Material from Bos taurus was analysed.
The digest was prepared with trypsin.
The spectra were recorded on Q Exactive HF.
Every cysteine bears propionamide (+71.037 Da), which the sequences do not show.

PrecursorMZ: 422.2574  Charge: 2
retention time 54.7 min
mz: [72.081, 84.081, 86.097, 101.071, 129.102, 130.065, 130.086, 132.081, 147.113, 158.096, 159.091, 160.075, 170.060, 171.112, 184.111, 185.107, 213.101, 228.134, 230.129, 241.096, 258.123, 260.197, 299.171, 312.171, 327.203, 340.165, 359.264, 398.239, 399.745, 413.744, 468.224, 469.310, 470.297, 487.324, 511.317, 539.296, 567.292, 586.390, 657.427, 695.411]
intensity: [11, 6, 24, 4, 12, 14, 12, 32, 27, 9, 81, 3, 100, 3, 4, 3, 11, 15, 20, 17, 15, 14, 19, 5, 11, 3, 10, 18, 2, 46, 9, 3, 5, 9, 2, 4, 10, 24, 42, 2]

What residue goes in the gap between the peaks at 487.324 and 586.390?
The residue matching the gap of 99.066 is valine (V), residue mass 99.068.

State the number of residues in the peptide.
Length: 7 residues.

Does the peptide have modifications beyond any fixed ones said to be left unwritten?
No, none to report.

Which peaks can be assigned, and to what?
ion	m/z
imm W	159.091
precursor-NH3²⁺	413.744
y6	657.427
y1	147.113
y5	586.390
imm L/I	86.097
a2	230.129
int(AVQ)	299.171
int(AVQV)	398.239
int(VQ)	228.134
b2	258.123
y2	260.197
y1-H2O	129.102
y1-NH3	130.086
int(VQV)	327.203
imm V	72.081
b5-NH3	567.292
y3	359.264
b4-NH3	468.224
y4	487.324
imm K-NH3	84.081
y4-NH3	470.297
imm Q	101.071
y4-H2O	469.310
int(AV)	171.112

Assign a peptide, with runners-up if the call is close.
WAVQVIK
Confidence in the match: firm

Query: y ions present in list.
y1, y2, y3, y4, y5 and y6.

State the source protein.
Flavin-containing monooxygenase 3 (FMO3, Q8HYJ9), residues 388 to 394.

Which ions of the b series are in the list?
b2.

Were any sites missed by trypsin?
Zero.